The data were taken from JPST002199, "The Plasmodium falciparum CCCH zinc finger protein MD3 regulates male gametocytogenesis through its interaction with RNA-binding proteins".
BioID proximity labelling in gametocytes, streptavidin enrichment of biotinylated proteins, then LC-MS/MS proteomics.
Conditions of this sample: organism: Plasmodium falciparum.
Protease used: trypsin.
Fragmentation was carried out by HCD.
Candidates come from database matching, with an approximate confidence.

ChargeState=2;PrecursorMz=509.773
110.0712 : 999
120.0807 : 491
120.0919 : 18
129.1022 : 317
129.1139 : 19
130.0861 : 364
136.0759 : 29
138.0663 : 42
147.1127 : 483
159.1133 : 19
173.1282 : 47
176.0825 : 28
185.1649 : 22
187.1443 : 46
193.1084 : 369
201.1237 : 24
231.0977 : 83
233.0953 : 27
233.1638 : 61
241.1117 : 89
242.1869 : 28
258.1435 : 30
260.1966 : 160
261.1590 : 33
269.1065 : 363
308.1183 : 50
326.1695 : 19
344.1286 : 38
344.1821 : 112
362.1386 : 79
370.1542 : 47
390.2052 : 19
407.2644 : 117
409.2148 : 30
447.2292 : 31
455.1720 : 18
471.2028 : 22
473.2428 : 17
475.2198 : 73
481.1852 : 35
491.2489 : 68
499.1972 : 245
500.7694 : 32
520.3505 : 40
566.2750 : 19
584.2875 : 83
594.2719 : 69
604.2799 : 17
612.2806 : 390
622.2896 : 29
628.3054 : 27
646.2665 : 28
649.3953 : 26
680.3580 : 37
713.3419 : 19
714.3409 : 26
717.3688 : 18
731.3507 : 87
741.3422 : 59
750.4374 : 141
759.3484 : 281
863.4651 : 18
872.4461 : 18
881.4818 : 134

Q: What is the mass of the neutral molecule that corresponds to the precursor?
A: Using (m/z − 1.00728) × 2, the mass is 1017.531 Da.

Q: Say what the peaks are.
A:
* 147.11 = y1
* 260.20 = y2
* 407.26 = y3
* 520.35 = y4
* 649.40 = y5
* 750.44 = y6
* 881.48 = y7
* 269.11 = b2
* 370.15 = b3
* 499.20 = b4
* 612.28 = b5
* 759.35 = b6
* 129.10 = y1-18
* 130.09 = y1-17
* 242.19 = y2-18
* 863.47 = y7-18
* 481.19 = b4-18
* 594.27 = b5-18
* 741.34 = b6-18
* 241.11 = a2
* 471.20 = a4
* 584.29 = a5
* 731.35 = a6
* 500.77 = parent-18^2+
* 231.10 = int TE
* 233.10 = int MT
* 233.16 = int IF-28
* 261.16 = int IF
* 326.17 = int TEI-18
* 344.13 = int MTE-18
* 344.18 = int TEI
* 362.14 = int MTE
* 390.21 = int EIF
* 475.22 = int MTEI
* 491.25 = int TEIF
* 110.07 = H immonium
* 120.08 = F immonium

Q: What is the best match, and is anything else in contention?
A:
* HMTEIFIK: 99%